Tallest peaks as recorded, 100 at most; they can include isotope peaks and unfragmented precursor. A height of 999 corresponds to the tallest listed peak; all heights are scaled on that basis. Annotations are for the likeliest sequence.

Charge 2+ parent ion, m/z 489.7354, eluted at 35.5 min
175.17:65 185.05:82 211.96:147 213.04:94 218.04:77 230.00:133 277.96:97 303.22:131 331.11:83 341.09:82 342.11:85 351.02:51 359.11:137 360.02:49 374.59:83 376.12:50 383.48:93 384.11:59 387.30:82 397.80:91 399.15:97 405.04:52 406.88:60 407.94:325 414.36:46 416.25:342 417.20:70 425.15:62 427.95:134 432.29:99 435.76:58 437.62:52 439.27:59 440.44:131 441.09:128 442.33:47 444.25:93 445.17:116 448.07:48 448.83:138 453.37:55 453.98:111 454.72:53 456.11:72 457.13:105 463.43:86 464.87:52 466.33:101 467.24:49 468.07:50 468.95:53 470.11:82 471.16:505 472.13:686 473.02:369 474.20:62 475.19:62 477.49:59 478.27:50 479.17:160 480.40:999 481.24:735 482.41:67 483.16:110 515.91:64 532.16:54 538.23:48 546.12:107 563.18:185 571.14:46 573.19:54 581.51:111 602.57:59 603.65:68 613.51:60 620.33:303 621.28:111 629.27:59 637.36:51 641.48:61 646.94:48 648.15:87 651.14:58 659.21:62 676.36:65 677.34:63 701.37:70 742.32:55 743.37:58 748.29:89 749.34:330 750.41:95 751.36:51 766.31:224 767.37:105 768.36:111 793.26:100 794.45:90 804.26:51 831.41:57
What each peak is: 175.17 (y1 +R); 303.22 (y2 +Q); 416.25 (y3 +L); 620.33 (y5 +GF); 749.34 (y6 +E); 432.29 (y7²⁺ +N); 230.00 (b2 +DN); 359.11 (b3 +E); 563.18 (b5 +GF); 676.36 (b6 +L); 804.26 (b7 +Q); 211.96 (b2-H2O); 341.09 (b3-H2O); 342.11 (b3-NH3); 546.12 (b5-NH3); 659.21 (b6-NH3); 331.11 (a3); 399.15 (b4-NH3 or y3-NH3); 480.40 (precursor-H2O²⁺); 417.20 (y3 M+1); 621.28 (y5 M+1); 750.41 (y6 M+1)
Top candidate: DNEGFLQR [99%]
Calculated monoisotopic mass: 977.4567 Da; Error: -0.4 ppm; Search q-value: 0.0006; Neutral mass: 977.456 Da; Stretches of unproven order: G4-F5

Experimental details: The sample was digested using trypsin. For these spectra the fragmentation method was CID. Fragment masses are of low resolution, good to about 0.5 m/z.